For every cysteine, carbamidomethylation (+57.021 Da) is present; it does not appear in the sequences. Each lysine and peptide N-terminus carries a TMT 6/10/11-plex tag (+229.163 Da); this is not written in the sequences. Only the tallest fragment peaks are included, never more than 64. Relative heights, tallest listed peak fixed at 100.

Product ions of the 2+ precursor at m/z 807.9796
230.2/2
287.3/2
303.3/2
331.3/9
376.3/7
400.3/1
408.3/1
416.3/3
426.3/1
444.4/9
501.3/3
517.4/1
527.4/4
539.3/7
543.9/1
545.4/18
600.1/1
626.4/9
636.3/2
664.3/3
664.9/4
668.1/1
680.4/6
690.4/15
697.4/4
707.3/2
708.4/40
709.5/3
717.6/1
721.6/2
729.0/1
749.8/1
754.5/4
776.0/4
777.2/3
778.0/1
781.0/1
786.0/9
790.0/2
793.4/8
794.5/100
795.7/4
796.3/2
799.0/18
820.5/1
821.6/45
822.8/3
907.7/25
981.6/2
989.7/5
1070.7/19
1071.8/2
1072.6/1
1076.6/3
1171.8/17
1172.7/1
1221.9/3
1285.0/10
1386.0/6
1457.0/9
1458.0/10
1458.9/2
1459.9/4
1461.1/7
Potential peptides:
  TLTYLPASYK [0.99]
Molecular formula: C71[13C]8H125N13[15N]2O20
Error: +0.7 ppm
Bond coverage: 9 of 9
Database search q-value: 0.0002
Source protein: alpha-amylase (PAPYR_9647, A0ABQ8U9J2)
Protein's organism: Paratrimastix pyriformis
Measured neutral mass: 1613.945 Da
Order not fixed by the main ion series: none
Assignments: 303.3 a1, 331.3 b1, 376.3 y1, 416.3 a2, 426.3 b2-18, 444.4 b2, 527.4 b3-18, 539.3 y2, 545.4 b3, 626.4 y3, 690.4 b4-18, 697.4 y4, 708.4 b4, 709.5 b4 M+1, 794.5 y5, 795.7 y5 M+1, 799.0 precursor-18^2+, 821.6 b5, 907.7 y6, 989.7 b7, 1070.7 y7, 1071.8 y7 M+1, 1076.6 b8, 1171.8 y8, 1172.7 y8 M+1, 1221.9 b9-18, 1285.0 y9

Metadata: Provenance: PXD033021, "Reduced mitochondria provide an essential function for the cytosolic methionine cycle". The analysed material came from Paratrimastix pyriformis. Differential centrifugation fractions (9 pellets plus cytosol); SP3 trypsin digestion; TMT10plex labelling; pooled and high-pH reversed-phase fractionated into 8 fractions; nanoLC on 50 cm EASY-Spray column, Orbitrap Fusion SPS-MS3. Recorded for this sample: material: cells; tmt channels: differential centrifugation subcellular fractions (LOPIT). Cleaved with trypsin. Data were collected with CID fragmentation on Orbitrap Fusion. Expect fragment mass errors of up to 0.5 m/z.